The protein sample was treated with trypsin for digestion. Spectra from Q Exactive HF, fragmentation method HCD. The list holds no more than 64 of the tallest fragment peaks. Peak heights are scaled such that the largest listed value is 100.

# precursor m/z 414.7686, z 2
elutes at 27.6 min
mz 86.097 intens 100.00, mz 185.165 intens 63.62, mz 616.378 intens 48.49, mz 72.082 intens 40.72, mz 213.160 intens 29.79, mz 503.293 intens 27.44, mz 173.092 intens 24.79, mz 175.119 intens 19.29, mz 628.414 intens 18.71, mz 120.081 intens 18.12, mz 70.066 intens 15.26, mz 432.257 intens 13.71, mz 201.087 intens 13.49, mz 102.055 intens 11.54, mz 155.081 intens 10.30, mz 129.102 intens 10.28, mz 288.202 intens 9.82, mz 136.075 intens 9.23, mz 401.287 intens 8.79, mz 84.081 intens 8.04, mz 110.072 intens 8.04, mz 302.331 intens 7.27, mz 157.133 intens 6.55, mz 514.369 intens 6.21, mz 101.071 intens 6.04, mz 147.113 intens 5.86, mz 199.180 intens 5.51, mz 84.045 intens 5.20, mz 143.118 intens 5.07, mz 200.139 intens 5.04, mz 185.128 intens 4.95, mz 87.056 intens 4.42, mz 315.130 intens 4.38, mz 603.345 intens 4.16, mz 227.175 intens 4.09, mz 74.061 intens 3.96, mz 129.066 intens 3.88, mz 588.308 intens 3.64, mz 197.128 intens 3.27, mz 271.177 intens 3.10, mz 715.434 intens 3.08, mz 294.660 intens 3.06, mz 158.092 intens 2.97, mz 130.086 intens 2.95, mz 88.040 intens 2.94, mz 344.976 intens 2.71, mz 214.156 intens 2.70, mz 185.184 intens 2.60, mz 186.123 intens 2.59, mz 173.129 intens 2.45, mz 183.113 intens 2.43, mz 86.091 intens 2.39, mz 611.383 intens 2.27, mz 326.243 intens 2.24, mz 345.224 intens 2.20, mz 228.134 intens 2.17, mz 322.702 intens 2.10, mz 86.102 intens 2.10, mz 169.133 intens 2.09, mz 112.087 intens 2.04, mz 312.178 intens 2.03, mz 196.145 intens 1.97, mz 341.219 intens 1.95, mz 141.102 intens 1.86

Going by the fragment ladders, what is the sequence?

The precursor appears at m/z 414.7686 with charge 2+; its neutral mass is 827.523 Da.

For the y series, read from the C-terminus and start from water plus a proton (19.018):
y1 175.119: +156.101 = R
y2 288.202: +113.083 = L/I
y3 345.224: +57.022 = G
y4 432.257: +87.033 = S
y5 503.293: +71.036 = A
y6 616.378: +113.085 = L/I
Step from the final y ion to the whole peptide (MH+): 212.15 = tentatively L/I + V, order unknown

b ions: N-terminus first, starting mass one proton (1.007):
b2 213.160: +212.153 = tentatively L/I + V, order unknown
b3 326.243: +113.083 = L/I

Result: [212.153]LASGLR, incomplete where a mass is shown. Mass does not tell L from I, so L stands for either.

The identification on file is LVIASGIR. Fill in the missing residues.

212.153 Da is LV, whose residues add up to 212.152.
Total: 827.523 Da calculated, 827.523 Da from the precursor.

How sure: 99%
Fragment annotation: V immonium 72.082, L/I immonium 86.097, R-NH3 immonium 112.087, int(IA-CO) 157.133, y1-NH3+ 158.092, y1+ 175.119, int(IA) 185.128, a2+ 185.165, b2+ 213.160, y2-NH3+ 271.177, y2+ 288.202, b3+ 326.243, y3+ 345.224, y4+ 432.257, y5+ 503.293, y6+ 616.378
Probably mixed in: AENLLLR (2+, m/z 414.75): b2+ 201.087, b3+ 315.130, y3+ 401.287, y4+ 514.369, y5+ 628.414